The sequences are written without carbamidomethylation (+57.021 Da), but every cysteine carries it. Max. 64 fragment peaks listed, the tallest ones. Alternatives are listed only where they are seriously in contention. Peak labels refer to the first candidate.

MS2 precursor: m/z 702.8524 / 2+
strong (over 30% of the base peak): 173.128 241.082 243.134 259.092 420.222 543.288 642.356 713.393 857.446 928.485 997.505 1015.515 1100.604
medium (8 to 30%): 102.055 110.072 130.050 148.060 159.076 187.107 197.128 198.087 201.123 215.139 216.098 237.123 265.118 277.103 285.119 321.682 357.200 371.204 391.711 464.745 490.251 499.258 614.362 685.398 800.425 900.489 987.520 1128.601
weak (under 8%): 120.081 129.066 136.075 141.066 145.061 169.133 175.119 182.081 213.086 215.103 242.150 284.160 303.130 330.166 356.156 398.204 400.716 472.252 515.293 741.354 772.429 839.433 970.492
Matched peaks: 148.06 is y1 +E, 277.10 is y2 +E, 371.20 is b3 +RVD, 472.25 is b4 +T, 543.29 is b5 +A, 642.36 is b6 +V, 713.39 is b7 +A, 357.20 is b7²⁺, 800.43 is b8 +S, 400.72 is b8²⁺, 857.45 is b9 +G, 928.49 is b10 +A, 464.75 is b10²⁺, 1015.52 is b11 +S, 1128.60 is b12 +L, 130.05 is y1-H2O, 259.09 is y2-H2O, 391.71 is b8-H2O²⁺, 839.43 is b9-H2O, 420.22 is b9-H2O²⁺, 997.51 is b11-H2O, 499.26 is b11-H2O²⁺, 515.29 is a5, 614.36 is a6, 685.40 is a7, 772.43 is a8, 900.49 is a10, 987.52 is a11, 1100.60 is a12, 129.07 is int. GA, 141.07 is int. AS-H2O, 145.06 is int. SG, 159.08 is int. AS, 173.13 is int. SL-CO, 187.11 is int. VD-CO, 198.09 is int. ASG-H2O, 201.12 is int. SL, 215.10 is int. VD, 215.14 is int. LE-CO, 216.10 is int. ASG, 242.15 is int. AVA, 243.13 is int. LE, 303.13 is int. SGAS, 330.17 is int. SLE, 102.06 is Imm-E
Plausible peptides: {"RVDTAVASGASLEE": "99%"}
Formula: C57H97N17O24; Precursor mass error: +0.7 ppm; Matched intensity: 83%; Backbone bonds with an ion: 11 of 13; From protein: Photosystem II CP47 reaction center protein (psbB, P31094); Organism: Synechococcus elongatus

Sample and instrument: The sample analysed here came from Synechococcus elongatus PCC 7942 = FACHB-805. Conditions of this sample: strain: PCC 7942; material: isolated thylakoid membranes; genotype: wild type; medium: BG11; treatment: growth light (40 µmol photons m-2 s-1); time: 14 days. Digestion was done with trypsin. Measurements were performed with Q Exactive as the instrument.